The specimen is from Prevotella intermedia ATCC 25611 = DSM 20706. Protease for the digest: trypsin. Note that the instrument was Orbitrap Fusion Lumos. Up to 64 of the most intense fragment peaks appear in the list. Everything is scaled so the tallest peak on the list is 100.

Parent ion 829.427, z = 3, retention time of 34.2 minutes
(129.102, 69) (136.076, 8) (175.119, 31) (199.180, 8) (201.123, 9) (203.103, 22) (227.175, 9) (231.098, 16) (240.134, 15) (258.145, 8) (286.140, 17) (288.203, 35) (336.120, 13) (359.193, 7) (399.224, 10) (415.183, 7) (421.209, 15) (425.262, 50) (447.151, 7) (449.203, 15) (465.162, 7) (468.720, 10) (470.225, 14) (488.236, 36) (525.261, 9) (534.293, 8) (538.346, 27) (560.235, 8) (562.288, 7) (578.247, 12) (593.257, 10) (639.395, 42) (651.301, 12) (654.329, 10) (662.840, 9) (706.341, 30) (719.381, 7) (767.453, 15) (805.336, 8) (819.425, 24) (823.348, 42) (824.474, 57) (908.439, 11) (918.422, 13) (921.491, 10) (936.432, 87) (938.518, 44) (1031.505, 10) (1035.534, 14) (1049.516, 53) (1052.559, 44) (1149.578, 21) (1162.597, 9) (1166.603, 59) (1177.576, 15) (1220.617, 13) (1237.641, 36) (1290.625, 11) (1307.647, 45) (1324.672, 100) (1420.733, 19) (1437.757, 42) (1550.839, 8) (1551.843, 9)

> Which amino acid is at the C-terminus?
Arginine, written R.

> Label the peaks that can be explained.
* 175.119 = y1
* 288.203 = y2
* 425.262 = y3
* 538.346 = y4
* 639.395 = y5
* 767.453 = y6
* 824.474 = y7
* 938.518 = y8
* 1052.559 = y9
* 1166.603 = y10
* 1237.641 = y11
* 1324.672 = y12
* 662.840 = y12 2+
* 1437.757 = y13
* 719.381 = y13 2+
* 1550.839 = y14
* 231.098 = b2
* 359.193 = b3
* 488.236 = b4
* 651.301 = b5
* 823.348 = b7
* 936.432 = b8
* 468.720 = b8 2+
* 1049.516 = b9
* 525.261 = b9 2+
* 1162.597 = b10
* 1031.505 = b19 2+
* 921.491 = y8-NH3
* 1035.534 = y9-NH3
* 1149.578 = y10-NH3
* 1220.617 = y11-NH3
* 1307.647 = y12-NH3
* 654.329 = y12-NH3 2+
* 1420.733 = y13-NH3
* 470.225 = b4-H2O
* 805.336 = b7-H2O
* 918.422 = b8-H2O
* 203.103 = a2
* 908.439 = a8
* 199.180 = internal-II-CO
* 201.123 = internal-IS
* 227.175 = internal-II
* 240.134 = internal-EK-H2O
* 258.145 = internal-EK
* 286.140 = internal-GDI
* 336.120 = internal-YGD
* 399.224 = internal-GDII
* 421.209 = internal-KEY
* 449.203 = internal-YGDI
* 465.162 = internal-EYGD
* 136.076 = imm(Y)
* 1551.843 = y14 isotope

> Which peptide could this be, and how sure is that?
TEKEYGDIIISANNNGQTLHLR
Match confidence: 99%

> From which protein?
Hydrophobe/amphiphile efflux-1 family RND transporter (CTM46_04675, A0A2D3LJT1), residues 241 to 262 (other genes whose proteins hold it: 13).

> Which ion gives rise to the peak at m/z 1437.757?
For m/z 1437.757, the assignment is y13: the last 13 residues (ISANNNGQTLHLR), charge 1+.

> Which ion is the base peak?
The signal at m/z 1324.672 corresponds to y12, namely the last 12 residues (SANNNGQTLHLR), charge 1+.

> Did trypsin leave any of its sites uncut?
1 found, after K3.